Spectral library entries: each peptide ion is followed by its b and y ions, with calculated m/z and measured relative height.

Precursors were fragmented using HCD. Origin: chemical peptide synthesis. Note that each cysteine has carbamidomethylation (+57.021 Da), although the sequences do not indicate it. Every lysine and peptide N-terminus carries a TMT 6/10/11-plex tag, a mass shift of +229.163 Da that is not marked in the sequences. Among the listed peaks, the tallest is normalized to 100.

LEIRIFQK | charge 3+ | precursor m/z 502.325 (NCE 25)
326.205 (6) y3²⁺
343.254 (5) b1
371.245 (16) b4²⁺
376.276 (11) y1
427.787 (2) b5²⁺
472.297 (60) b2
504.334 (7) y2
517.340 (100) y6²⁺
565.350 (3) b7²⁺
581.861 (5) y7²⁺
585.381 (2) b3
651.403 (6) y3
764.487 (4) y4

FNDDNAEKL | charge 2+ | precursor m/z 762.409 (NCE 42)
132.102 (4) y1
377.239 (61) b1
489.360 (70) y2
491.282 (29) b2
606.308 (91) b3
618.402 (28) y3
689.440 (25) y4
696.862 (6) b8²⁺
721.335 (100) b4
803.482 (42) y5
835.378 (47) b5
906.415 (28) b6
918.509 (17) y6
1033.536 (7) y7
1035.458 (32) b7
1147.579 (11) y8

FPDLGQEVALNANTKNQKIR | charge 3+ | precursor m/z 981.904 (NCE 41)
175.119 (37) y1
288.203 (5) y2
377.239 (100) b1
474.291 (3) b2
589.318 (75) b3
622.914 (3) y6²⁺
645.461 (6) y3
673.438 (3) y7²⁺
702.402 (16) b4
730.459 (4) y8²⁺
759.424 (13) b5
765.978 (3) y9²⁺
773.519 (5) y4
822.999 (6) y10²⁺
879.541 (4) y11²⁺
887.482 (10) b6
915.060 (7) y12²⁺
964.594 (4) y13²⁺
1016.525 (15) b7
1029.115 (2) y14²⁺
1115.593 (5) b8
1121.655 (3) y16²⁺
1178.197 (6) y17²⁺
1186.631 (2) b9
1244.820 (3) y6
1284.237 (5) y19²⁺
1345.868 (3) y7
1459.911 (2) y8
1530.948 (3) y9
1644.991 (2) y10

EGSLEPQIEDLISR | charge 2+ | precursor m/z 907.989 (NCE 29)
175.119 (14) y1
262.151 (6) y2
359.213 (25) b1
375.235 (4) y3
416.234 (8) b2
488.319 (71) y4
503.266 (13) b3
603.346 (19) y5
616.350 (19) b4
732.389 (7) y6
745.393 (100) b5
845.473 (5) y7
970.504 (9) b7
1070.584 (69) y9
1083.588 (5) b8
1199.627 (9) y10
1212.631 (8) b9
1312.711 (6) y11
1327.658 (35) b10
1440.742 (5) b11
1456.764 (15) y13

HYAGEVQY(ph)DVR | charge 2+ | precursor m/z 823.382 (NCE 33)
175.119 (24) y1
274.187 (100) y2
367.229 (34) b1
389.214 (3) y3
507.764 (3) b7²⁺
530.292 (19) b2
601.330 (11) b3
632.244 (2) y4
658.351 (3) b4
686.792 (12) b9²⁺
736.326 (2) b10²⁺
787.394 (12) b5
859.371 (9) y6
886.462 (9) b6
1014.521 (6) b7
1045.435 (13) y8
1116.472 (16) y9
1279.535 (22) y10
1372.577 (38) b9
1471.646 (5) b10

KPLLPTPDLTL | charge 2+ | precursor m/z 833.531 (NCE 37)
132.102 (2) y1
233.150 (17) y2
346.234 (2) y3
504.355 (13) b5²⁺
554.878 (69) b6²⁺
558.313 (18) y5
587.428 (100) b1
659.361 (1) y6
660.918 (98) b8²⁺
684.481 (5) b2
717.460 (8) b9²⁺
756.414 (4) y7
767.984 (2) b10²⁺
797.565 (32) b3
910.649 (52) b4
1007.702 (1) b5
1108.749 (14) b6
1320.829 (5) b8

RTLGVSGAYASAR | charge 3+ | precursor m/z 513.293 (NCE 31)
175.119 (100) y1
193.639 (6) b1²⁺
244.163 (17) b2²⁺
246.156 (7) y2
284.148 (16) y5²⁺
300.705 (6) b3²⁺
329.216 (23) b4²⁺
333.188 (31) y3
378.750 (31) b5²⁺
391.693 (6) y8²⁺
404.225 (75) y4
422.266 (44) b6²⁺
450.777 (40) b7²⁺
486.295 (84) b8²⁺
567.289 (88) y5
567.827 (75) b9²⁺
603.346 (73) b10²⁺
638.326 (38) y6
646.862 (89) b11²⁺
657.424 (6) b4
682.380 (40) b12²⁺
695.347 (68) y7
756.493 (8) b5
782.379 (61) y8
881.448 (6) y9
938.469 (6) y10
971.584 (7) b8
1051.553 (8) y11